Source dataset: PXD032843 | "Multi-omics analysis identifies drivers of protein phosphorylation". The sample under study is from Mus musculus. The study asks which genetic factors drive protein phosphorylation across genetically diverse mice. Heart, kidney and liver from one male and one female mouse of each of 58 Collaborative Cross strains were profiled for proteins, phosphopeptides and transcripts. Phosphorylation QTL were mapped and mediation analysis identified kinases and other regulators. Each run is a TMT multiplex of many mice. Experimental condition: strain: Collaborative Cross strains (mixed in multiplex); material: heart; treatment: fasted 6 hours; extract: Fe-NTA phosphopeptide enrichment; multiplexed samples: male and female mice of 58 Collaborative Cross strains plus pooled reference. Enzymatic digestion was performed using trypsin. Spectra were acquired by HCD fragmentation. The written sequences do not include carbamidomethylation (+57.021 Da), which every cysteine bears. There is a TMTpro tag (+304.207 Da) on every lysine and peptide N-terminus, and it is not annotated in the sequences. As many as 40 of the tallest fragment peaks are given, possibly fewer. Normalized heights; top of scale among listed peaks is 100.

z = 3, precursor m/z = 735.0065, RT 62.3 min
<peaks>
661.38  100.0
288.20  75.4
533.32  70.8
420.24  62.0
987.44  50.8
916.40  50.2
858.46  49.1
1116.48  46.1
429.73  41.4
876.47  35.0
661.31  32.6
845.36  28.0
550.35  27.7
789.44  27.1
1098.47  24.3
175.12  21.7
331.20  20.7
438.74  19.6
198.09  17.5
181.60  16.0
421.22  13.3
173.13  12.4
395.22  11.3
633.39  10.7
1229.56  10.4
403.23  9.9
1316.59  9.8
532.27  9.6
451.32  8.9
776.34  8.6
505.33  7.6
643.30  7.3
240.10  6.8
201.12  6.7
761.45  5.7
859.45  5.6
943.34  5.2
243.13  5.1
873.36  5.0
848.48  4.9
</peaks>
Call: DLQQSIEAAS[Phospho]DEEDLR
Estimated confidence: high
Mods: phosphorylation on S10
Calculated mass: 2202.0014 Da
Explained intensity: 78%
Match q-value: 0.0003
Protein match: Protein kinase C and casein kinase II substrate protein 3 (Pacsin3, Q99JB8)
Organism: Mus musculus
Neutral mass: 2201.998 Da
Peak annotations:
<peaks>
661.38  100.0 <b3>
288.20  75.4 <y2>
533.32  70.8 <b2>
420.24  62.0 <b1>
987.44  50.8 <y9-H3PO4>
916.40  50.2 <y8-H3PO4>
858.46  49.1 <b5-H2O>
1116.48  46.1 <y10-H3PO4>
429.73  41.4 <none>
876.47  35.0 <b5>
661.31  32.6 <y5>
845.36  28.0 <y7-H3PO4>
550.35  27.7 <none>
789.44  27.1 <b4>
1098.47  24.3 <none>
175.12  21.7 <y1>
331.20  20.7 <none>
438.74  19.6 <none>
198.09  17.5 <none>
181.60  16.0 <none>
421.22  13.3 <none>
173.13  12.4 <internal-SI-CO>
395.22  11.3 <none>
633.39  10.7 <a3>
1229.56  10.4 <y11-H3PO4>
403.23  9.9 <y3>
1316.59  9.8 <y12-H3PO4>
532.27  9.6 <y4>
451.32  8.9 <none>
776.34  8.6 <y6>
505.33  7.6 <a2>
643.30  7.3 <y5-H2O>
240.10  6.8 <none>
201.12  6.7 <internal-SI>
761.45  5.7 <a4>
859.45  5.6 <b5-NH3>
943.34  5.2 <y7>
243.13  5.1 <internal-IE>
873.36  5.0 <none>
848.48  4.9 <a5>
</peaks>